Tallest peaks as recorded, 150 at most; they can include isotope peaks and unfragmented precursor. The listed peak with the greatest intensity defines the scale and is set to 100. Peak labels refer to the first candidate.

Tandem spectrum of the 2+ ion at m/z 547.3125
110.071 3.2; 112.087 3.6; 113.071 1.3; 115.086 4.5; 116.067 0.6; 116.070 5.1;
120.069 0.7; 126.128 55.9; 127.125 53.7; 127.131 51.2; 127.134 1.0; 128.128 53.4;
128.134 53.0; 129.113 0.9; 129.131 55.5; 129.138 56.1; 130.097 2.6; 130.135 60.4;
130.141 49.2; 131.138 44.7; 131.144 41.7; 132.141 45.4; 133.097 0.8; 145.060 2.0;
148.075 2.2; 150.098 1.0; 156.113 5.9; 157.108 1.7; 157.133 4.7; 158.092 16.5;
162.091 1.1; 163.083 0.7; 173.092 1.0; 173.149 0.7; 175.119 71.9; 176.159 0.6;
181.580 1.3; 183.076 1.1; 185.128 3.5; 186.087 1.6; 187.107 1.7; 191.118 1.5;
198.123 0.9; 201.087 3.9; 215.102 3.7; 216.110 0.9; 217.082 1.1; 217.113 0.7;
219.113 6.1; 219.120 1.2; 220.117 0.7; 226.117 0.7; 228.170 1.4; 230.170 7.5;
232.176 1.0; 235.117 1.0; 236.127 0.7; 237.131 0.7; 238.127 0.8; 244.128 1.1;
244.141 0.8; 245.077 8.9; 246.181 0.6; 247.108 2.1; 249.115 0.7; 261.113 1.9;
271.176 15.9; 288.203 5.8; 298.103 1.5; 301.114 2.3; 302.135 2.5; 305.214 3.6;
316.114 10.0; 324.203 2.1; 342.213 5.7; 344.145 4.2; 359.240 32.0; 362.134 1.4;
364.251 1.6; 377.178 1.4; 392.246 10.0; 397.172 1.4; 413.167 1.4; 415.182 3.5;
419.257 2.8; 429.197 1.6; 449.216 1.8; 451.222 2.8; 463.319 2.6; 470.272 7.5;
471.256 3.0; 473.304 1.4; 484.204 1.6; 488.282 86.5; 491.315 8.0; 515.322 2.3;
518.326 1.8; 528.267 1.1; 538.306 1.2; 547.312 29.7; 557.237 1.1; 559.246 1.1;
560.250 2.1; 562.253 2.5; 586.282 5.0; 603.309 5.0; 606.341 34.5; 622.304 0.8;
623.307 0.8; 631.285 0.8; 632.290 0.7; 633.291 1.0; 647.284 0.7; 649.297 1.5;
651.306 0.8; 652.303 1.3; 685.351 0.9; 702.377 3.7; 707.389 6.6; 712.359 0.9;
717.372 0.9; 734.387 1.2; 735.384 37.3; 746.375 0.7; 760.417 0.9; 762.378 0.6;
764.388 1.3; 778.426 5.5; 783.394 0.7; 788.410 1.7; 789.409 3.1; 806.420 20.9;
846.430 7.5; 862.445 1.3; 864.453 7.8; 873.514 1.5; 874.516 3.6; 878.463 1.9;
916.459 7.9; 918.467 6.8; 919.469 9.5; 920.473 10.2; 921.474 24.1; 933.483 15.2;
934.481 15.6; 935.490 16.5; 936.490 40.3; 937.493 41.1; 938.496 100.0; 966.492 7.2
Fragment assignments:
175.12 y1
288.20 y2
359.24 y3
488.28 y4
603.31 y5
702.38 y6
392.25 b1
491.32 b2
606.34 b3
735.38 b4
806.42 b5
157.11 y1-H2O
158.09 y1-NH3
271.18 y2-NH3
342.21 y3-NH3
470.27 y4-H2O
471.26 y4-NH3
586.28 y5-NH3
685.35 y6-NH3
473.30 b2-H2O
717.37 b4-H2O
788.41 b5-H2O
364.25 a1
463.32 a2
707.39 a4
778.43 a5
538.31 precursor-H2O++
547.31 precursor++
157.13 int. AL-CO
173.09 int. EA-CO
183.08 int. EA-H2O
185.13 int. AL
187.11 int. VD-CO
201.09 int. EA
215.10 int. VD
217.08 int. DE-CO
245.08 int. DE
298.10 int. DEA-H2O
316.11 int. DEA
344.15 int. VDE
415.18 int. VDEA
429.20 int. DEAL
112.09 imm R-NH3
129.11 imm R
305.21 cleaved tag
126.13 tag reporter
127.13 tag reporter
127.13 tag reporter
127.13 tag reporter
128.13 tag reporter
128.13 tag reporter
129.13 tag reporter
129.14 tag reporter
130.14 tag reporter
130.14 tag reporter
131.14 tag reporter
131.14 tag reporter
132.14 tag reporter
Proposed peptide: [+304.2071]-SVDEALR - very high
Modifications: a TMTpro tag on the N-terminus | Chemical formula: C40[13C]7H81N11[15N]2O16 | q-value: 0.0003 | Precursor neutral mass: 1092.610 Da | Order taken from the database: none

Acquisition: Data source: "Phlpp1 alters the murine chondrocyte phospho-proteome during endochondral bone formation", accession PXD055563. The sample originates from Mus musculus. Recorded for this sample: material: chondrocytes; extract: total protein (unenriched); fraction: 04. Protein cleavage by trypsin. Mass spectrometer: Orbitrap Fusion Lumos.